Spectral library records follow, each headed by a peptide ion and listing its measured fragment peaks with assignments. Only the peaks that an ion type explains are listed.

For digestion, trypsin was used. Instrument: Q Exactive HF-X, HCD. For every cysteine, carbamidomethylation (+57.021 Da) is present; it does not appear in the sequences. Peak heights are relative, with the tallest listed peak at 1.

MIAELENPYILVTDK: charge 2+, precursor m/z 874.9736
Ion at 102.057, int. 0.02 [Imm-E]
Ion at 104.055, int. 0.10 [Imm-M]
Ion at 129.104, int. 0.02 [y1-H2O]
Ion at 130.088, int. 0.02 [y1-NH3]
Ion at 147.115, int. 0.06 [y1]
Ion at 173.095, int. 0.03 [int. AE-CO]
Ion at 185.131, int. 0.04 [int. IA]
Ion at 201.090, int. 0.18 [int. AE]
Ion at 215.142, int. 0.03 [int. EL-CO]
Ion at 217.140, int. 1.00 [a2]
Ion at 225.126, int. 0.02 [int. EL-H2O]
Ion at 243.137, int. 0.08 [int. EL]
Ion at 244.097, int. 0.02 [int. EN]
Ion at 245.135, int. 0.53 [b2]
Ion at 261.127, int. 0.02 [int. PY]
Ion at 262.143, int. 0.07 [y2]
Ion at 314.175, int. 0.27 [int. IAE]
Ion at 316.173, int. 0.30 [b3]
Ion at 345.182, int. 0.01 [y3-H2O]
Ion at 357.182, int. 0.06 [int. LEN]
Ion at 363.192, int. 0.30 [y3]
Ion at 372.183, int. 0.02 [int. ELE]
Ion at 375.172, int. 0.02 [int. NPY]
Ion at 417.222, int. 0.09 [a4]
Ion at 427.205, int. 0.02 [b4-H2O]
Ion at 427.262, int. 0.05 [int. IAEL]
Ion at 443.220, int. 0.05 [int. AELE]
Ion at 445.218, int. 0.27 [b4]
Ion at 462.262, int. 0.18 [y4]
Ion at 474.779, int. 0.02 [y8²⁺]
Ion at 487.300, int. 0.05 [int. PYIL]
Ion at 488.253, int. 0.03 [int. NPYI]
Ion at 530.309, int. 0.05 [a5]
Ion at 558.300, int. 0.05 [b5]
Ion at 575.348, int. 0.27 [y5]
Ion at 586.368, int. 0.05 [int. PYILV]
Ion at 688.439, int. 0.08 [y6]
Ion at 801.385, int. 0.04 [b7]
Ion at 851.497, int. 0.04 [y7]
Ion at 948.553, int. 0.58 [y8]
Ion at 1062.597, int. 0.34 [y9]
Ion at 1173.631, int. 0.03 [y10-H2O]
Ion at 1191.641, int. 0.35 [y10]
Ion at 1287.693, int. 0.01 [y11-NH3]
Ion at 1304.728, int. 0.21 [y11]
Ion at 1415.750, int. 0.02 [y12-H2O]
Ion at 1433.770, int. 0.11 [y12]
Ion at 1487.793, int. 0.01 [b13]
Ion at 1504.811, int. 0.20 [y13]
How sure: 99%

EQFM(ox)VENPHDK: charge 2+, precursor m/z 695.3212
Ion at 102.056, int. 0.29 [a1]
Ion at 120.083, int. 0.46 [Imm-F]
Ion at 129.105, int. 0.56 [y1-H2O]
Ion at 147.115, int. 0.47 [y1]
Ion at 240.101, int. 0.53 [b2-H2O]
Ion at 258.112, int. 0.51 [b2]
Ion at 262.141, int. 0.28 [y2]
Ion at 387.172, int. 0.66 [b3-H2O]
Ion at 399.205, int. 0.29 [y3]
Ion at 496.258, int. 1.00 [y4]
Ion at 534.209, int. 0.50 [b4-H2O]
Ion at 534.766, int. 0.17 [y9-CH4SO²⁺]
Ion at 566.761, int. 0.37 [y9²⁺]
Ion at 610.306, int. 0.39 [y5]
Ion at 721.331, int. 0.17 [y6-H2O]
Ion at 739.348, int. 0.79 [y6]
Ion at 838.419, int. 0.81 [y7]
Ion at 921.455, int. 0.16 [y8-CH4SO]
Ion at 985.446, int. 0.26 [y8]
Ion at 1132.521, int. 0.46 [y9]
How sure: 99%

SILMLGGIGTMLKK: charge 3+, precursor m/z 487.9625
Ion at 104.055, int. 0.05 [Imm-M]
Ion at 129.104, int. 0.13 [y1-H2O]
Ion at 130.088, int. 0.04 [y1-NH3]
Ion at 143.120, int. 0.02 [int. LG-CO]
Ion at 147.115, int. 0.06 [y1]
Ion at 171.115, int. 0.02 [int. LG]
Ion at 173.131, int. 1.00 [a2]
Ion at 199.183, int. 0.03 [int. IL-CO]
Ion at 201.126, int. 0.25 [b2]
Ion at 217.140, int. 0.42 [int. LM-CO]
Ion at 227.179, int. 0.01 [int. IL]
Ion at 228.138, int. 0.03 [int. LGG]
Ion at 242.190, int. 0.02 [int. LK]
Ion at 245.135, int. 0.25 [int. LM]
Ion at 272.110, int. 0.02 [int. GTM-H2O]
Ion at 275.211, int. 0.04 [y2]
Ion at 290.121, int. 0.02 [int. GTM]
Ion at 302.156, int. 0.02 [int. MLG]
Ion at 314.210, int. 0.05 [b3]
Ion at 339.208, int. 0.01 [y6²⁺]
Ion at 341.224, int. 0.01 [int. LGGI]
Ion at 358.221, int. 0.02 [int. ILM]
Ion at 359.182, int. 0.02 [int. MLGG]
Ion at 388.298, int. 0.02 [y3]
Ion at 403.207, int. 0.01 [int. IGTM]
Ion at 424.263, int. 0.02 [y8²⁺]
Ion at 445.257, int. 0.01 [b4]
Ion at 452.774, int. 0.08 [y9²⁺]
Ion at 500.311, int. 0.01 [y10-H2O²⁺]
Ion at 509.316, int. 0.16 [y10²⁺]
Ion at 519.340, int. 0.02 [y4]
Ion at 574.837, int. 0.09 [y11²⁺]
Ion at 620.389, int. 0.02 [y5]
Ion at 631.382, int. 0.08 [y12²⁺]
Ion at 659.400, int. 0.01 [y6-H2O]
Ion at 677.410, int. 0.16 [y6]
Ion at 790.497, int. 0.03 [y7]
Ion at 847.517, int. 0.05 [y8]
Ion at 886.525, int. 0.02 [y9-H2O]
Ion at 904.540, int. 0.27 [y9]
Ion at 999.610, int. 0.01 [y10-H2O]
Ion at 1017.626, int. 0.18 [y10]
How sure: 99%